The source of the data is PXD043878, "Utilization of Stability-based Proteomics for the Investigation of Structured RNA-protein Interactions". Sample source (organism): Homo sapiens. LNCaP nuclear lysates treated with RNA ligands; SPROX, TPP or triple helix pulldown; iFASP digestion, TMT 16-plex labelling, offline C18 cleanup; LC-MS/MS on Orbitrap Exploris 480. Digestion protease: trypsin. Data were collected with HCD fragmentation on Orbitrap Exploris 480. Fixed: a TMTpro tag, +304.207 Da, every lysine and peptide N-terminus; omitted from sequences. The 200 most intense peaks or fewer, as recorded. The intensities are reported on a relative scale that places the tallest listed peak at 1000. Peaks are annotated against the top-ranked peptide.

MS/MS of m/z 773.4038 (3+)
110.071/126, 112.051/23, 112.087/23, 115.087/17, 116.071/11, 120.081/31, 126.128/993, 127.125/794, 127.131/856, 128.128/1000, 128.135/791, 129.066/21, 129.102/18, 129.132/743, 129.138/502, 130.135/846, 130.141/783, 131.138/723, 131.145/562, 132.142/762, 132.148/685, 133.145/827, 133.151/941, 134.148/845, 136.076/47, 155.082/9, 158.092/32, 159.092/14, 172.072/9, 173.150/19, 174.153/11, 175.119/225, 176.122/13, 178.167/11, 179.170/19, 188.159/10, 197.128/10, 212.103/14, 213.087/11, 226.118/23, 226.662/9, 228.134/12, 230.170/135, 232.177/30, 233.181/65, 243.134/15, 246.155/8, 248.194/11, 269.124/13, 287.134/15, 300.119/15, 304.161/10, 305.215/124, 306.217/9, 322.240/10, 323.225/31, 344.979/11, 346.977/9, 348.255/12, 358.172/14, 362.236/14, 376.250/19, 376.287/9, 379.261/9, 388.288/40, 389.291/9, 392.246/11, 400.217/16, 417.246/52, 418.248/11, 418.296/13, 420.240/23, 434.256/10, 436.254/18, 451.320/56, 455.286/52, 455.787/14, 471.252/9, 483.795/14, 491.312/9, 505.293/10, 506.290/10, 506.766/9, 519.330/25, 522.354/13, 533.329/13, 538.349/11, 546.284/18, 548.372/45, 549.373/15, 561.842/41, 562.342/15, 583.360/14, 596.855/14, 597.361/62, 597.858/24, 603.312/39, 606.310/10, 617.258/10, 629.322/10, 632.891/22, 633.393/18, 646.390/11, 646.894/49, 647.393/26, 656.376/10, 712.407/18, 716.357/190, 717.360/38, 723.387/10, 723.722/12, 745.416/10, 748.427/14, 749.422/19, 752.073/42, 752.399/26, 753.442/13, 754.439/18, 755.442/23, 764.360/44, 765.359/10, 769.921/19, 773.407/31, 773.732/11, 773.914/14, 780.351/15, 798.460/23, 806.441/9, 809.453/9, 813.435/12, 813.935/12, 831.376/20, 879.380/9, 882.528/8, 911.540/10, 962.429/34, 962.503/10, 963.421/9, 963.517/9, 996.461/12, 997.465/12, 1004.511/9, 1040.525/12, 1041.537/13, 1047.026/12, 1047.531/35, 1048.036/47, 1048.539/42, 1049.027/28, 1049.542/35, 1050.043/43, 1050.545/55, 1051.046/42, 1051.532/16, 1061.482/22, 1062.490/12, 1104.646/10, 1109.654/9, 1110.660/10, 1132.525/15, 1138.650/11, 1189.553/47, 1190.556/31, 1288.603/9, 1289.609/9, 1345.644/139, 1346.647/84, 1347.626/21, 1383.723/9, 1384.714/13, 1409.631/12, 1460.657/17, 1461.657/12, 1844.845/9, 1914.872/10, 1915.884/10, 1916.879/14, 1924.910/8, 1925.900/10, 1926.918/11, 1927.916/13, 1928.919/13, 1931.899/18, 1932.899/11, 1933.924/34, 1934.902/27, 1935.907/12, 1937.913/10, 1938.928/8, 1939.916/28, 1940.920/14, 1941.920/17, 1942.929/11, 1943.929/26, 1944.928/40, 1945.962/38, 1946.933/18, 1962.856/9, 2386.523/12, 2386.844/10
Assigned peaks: imm(R-NH3) (112.087) | reporter ion (126.128) | reporter ion (127.125) | reporter ion (127.131) | reporter ion (128.128) | reporter ion (128.135) | reporter ion (129.132) | reporter ion (129.138) | reporter ion (130.135) | reporter ion (130.141) | reporter ion (131.138) | reporter ion (131.145) | reporter ion (132.142) | reporter ion (132.148) | reporter ion (133.145) | reporter ion (133.151) | reporter ion (134.148) | y1-NH3 (158.092) | y1 (175.119) | y1 iso1 (176.122) | internal VGA (228.134) | y2-NH3 (287.134) | y2 (304.161) | tag ion (305.215) | tag ion iso1 (306.217) | b1 (362.236) | y3-NH3 (400.217) | y3 (417.246) | y3 iso1 (418.248) | b3++ (455.286) | b3++ iso1 (455.787) | b4++ (483.795) | b5++ (533.329) | y4 (546.284) | b6++ (561.842) | b6++ iso1 (562.342) | b7++ (597.361) | b7++ iso1 (597.858) | y5-CH4SO (629.322) | b8++ (646.894) | b8++ iso1 (647.393) | b9++ (712.407) | y6-CH4SO (716.357) | y6-CH4SO iso1 (717.360) | precursor-CH4SO+++ (752.073) | b10++ (769.921) | y6 (780.351) | b11++ (813.435) | b11++ iso1 (813.935) | y7-CH4SO (831.376) | y9-CH4SO (1061.482) | y9-CH4SO iso1 (1062.490) | b6-H2O (1104.646) | y10-CH4SO (1132.525) | y11-CH4SO (1189.553) | y11-CH4SO iso1 (1190.556) | y13-CH4SO (1345.644) | y13-CH4SO iso1 (1346.647) | y13 (1409.631) | y14-CH4SO (1460.657) | y14-CH4SO iso1 (1461.657) | y15-NH3 (1939.916) | y15-NH3 iso1 (1940.920) | y15-NH3 iso2 (1941.920) | y15-NH3 iso3 (1942.929)
Sequence: GKDGVGAVMDSM[Oxidation]ELER, 0.80; or GKDGVGAVM[Oxidation]DSMELER, 0.15
Protein match: Elongation factor G, mitochondrial (GFM1, Q96RP9) | Residues: 81-96